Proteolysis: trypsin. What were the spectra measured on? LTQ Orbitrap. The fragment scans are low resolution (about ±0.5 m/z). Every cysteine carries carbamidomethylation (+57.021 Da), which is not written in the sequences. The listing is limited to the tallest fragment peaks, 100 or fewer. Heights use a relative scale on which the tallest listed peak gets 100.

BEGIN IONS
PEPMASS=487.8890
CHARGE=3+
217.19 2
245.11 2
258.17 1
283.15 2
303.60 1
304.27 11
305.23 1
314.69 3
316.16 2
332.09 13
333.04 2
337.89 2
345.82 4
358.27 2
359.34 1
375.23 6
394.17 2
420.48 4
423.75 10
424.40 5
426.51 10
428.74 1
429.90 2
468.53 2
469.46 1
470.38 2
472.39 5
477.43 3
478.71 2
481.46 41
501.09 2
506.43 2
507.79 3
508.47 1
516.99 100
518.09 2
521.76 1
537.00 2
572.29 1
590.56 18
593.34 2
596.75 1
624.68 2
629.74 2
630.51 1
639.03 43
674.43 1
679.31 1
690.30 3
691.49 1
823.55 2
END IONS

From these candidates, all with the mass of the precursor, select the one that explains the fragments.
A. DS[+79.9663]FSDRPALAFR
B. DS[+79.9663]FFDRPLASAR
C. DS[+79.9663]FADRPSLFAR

DS[+79.9663]FADRPSLFAR, choice C. Series b and y, matched ions: 9 for A, 6 for B and 12 for C.

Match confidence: 0.98
Fragment annotation:
332.09,b(3)-H3PO4
345.82,y(6)++
375.23,y(3)-H2O
423.75,y(7)++
426.51,b(7)-H2O++ or b(7)-NH3++
481.46,y(8)++
506.43,y(4)
507.79,y(9)-H2O++
516.99,y(9)++
590.56,y(10)++
690.30,y(6)
691.49,y(6) isotope